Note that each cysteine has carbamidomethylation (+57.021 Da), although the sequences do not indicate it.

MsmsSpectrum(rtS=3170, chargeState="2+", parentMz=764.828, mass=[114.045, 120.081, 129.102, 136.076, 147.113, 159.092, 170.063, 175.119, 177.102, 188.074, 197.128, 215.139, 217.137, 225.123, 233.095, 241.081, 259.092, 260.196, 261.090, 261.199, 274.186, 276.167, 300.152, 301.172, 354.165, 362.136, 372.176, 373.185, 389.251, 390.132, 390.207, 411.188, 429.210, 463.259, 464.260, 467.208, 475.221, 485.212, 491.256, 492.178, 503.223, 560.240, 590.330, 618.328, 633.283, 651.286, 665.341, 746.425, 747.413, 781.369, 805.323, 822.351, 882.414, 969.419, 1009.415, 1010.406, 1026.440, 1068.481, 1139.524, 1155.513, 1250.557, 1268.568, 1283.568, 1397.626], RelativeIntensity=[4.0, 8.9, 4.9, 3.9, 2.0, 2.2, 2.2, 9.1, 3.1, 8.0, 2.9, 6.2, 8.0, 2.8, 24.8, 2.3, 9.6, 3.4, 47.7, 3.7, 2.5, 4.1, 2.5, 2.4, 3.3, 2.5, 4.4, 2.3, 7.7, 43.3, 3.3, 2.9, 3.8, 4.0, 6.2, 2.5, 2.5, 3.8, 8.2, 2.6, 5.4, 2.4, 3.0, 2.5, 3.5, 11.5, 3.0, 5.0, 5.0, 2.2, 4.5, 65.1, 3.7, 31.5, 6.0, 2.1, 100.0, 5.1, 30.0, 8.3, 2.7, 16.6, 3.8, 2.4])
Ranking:
  MEELGFGNCTNTR (very high)
Chemical formula: C61H97N19O23S2; Backbone bonds with an ion: 10 of 12; From protein: Fumarate reductase, iron-sulfur protein (frdB, D8DXM5); Organism: Segatella baroniae; Order taken from the database: M1-E2, G7-N8
Matched peaks:
120.081: immonium F
175.119: y1
233.095: a2
241.081: int EE-H2O
259.092: int EE
261.090: b2
276.167: y2
354.165: int EEL-H2O
362.136: a3
372.176: int EEL
373.185: y3-NH3
390.132: b3
390.207: y3
485.212: y8++
491.256: y4
560.240: b5
633.283: y5-H2O
651.286: y5
805.323: y7-NH3
822.351: y7
969.419: y8
1009.415: y9-NH3
1026.440: y9
1139.524: y10
1250.557: y11-H2O
1268.568: y11

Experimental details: The specimen is from Segatella baroniae B14. Sample conditions: strain: B14; material: cells; medium: M2-B. For digestion, trypsin was used. Fragmentation: HCD; instrument: Q Exactive HF.